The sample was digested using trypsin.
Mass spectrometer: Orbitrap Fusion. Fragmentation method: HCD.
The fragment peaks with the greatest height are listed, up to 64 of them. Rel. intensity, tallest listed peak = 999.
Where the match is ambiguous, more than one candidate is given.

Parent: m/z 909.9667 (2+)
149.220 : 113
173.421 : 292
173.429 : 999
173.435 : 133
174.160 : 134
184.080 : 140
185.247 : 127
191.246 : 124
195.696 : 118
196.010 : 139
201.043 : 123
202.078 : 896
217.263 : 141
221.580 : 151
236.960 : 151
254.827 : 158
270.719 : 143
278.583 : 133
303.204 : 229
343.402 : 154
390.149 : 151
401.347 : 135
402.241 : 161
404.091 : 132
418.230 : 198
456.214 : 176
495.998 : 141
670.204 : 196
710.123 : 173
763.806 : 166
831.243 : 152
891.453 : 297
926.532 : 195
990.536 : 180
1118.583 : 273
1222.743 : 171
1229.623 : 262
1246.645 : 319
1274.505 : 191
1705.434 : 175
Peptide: LGSSEVQQVQM(+15.99)VVDGVK
Estimated confidence: high
Modifications: oxidation on M11; Elemental formula: C76H131N21O28S; Calculated mass: 1817.9193 Da; Backbone bonds with an ion: 6 of 16; Protein match: creatine kinase (ckm1, B5DGN9); Residues: 341-357; Measured neutral mass: 1817.919 Da; Order taken from the database: L1-V6, Q10-V13, G15-K17
Ion assignments:
149.220 : 113 ?
173.421 : 292 ?
173.429 : 999 ?
173.435 : 133 ?
174.160 : 134 ?
184.080 : 140 ?
185.247 : 127 ?
191.246 : 124 ?
195.696 : 118 ?
196.010 : 139 ?
201.043 : 123 ?
202.078 : 896 ?
217.263 : 141 ?
221.580 : 151 ?
236.960 : 151 ?
254.827 : 158 ?
270.719 : 143 ?
278.583 : 133 ?
303.204 : 229 y3
343.402 : 154 ?
390.149 : 151 ?
401.347 : 135 ?
402.241 : 161 ?
404.091 : 132 ?
418.230 : 198 y4
456.214 : 176 b5-H2O
495.998 : 141 ?
670.204 : 196 ?
710.123 : 173 ?
763.806 : 166 ?
831.243 : 152 ?
891.453 : 297 y8
926.532 : 195 y9-CH4SO
990.536 : 180 y9
1118.583 : 273 y10
1222.743 : 171 ?
1229.623 : 262 y11-NH3
1246.645 : 319 y11
1274.505 : 191 ?
1705.434 : 175 ?